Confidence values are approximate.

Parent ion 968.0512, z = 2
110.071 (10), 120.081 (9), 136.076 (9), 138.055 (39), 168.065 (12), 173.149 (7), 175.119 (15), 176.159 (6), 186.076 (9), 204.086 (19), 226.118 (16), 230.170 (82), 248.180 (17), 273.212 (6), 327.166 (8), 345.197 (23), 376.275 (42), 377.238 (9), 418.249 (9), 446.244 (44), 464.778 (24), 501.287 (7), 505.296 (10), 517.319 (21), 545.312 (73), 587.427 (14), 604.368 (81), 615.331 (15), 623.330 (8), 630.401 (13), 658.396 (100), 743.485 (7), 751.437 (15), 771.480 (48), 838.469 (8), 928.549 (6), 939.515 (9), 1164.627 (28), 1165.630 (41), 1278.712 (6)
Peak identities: {"y1": 376.275, "y3": 604.368, "y4": 751.437, "y5": 838.469, "y6": 939.515, "y8": 1164.627, "b1": 345.197, "b2": 446.244, "b3": 545.312, "b4": 658.396, "b5": 771.480, "a2": 418.249, "a3": 517.319, "a4": 630.401, "a5": 743.485, "int PQ": 226.118, "int PQT": 327.166, "F immonium": 120.081, "whole tag": 230.170, "y8 iso1": 1165.630}
Interpretation: [TMT6plex]-DTVLLPQTSFPMK[TMT6plex] (near certain, 99%)
Mods: a TMT 6/10/11-plex tag on the N-terminus and a TMT 6/10/11-plex tag on K13
Chemical formula: C83[13C]8H149N17[15N]2O24S
Error: -3.8 ppm
Matched intensity: 73%
Backbone bonds with an ion: 10 of 12
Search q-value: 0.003
From protein: Isoleucine--tRNA ligase, mitochondrial (Iars2, Q8BIJ6)
Protein's organism: Mus musculus

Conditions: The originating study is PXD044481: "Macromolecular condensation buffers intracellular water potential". Organism: Mus musculus. Recorded for this sample: material: primary lung fibroblasts; tmt channels: control, hypoosmotic, hyperosmotic, low temperature, high temperature (duplicates) mixed in one run. The protease here was trypsin. Instrument used: Q Exactive. Fragmentation used: HCD.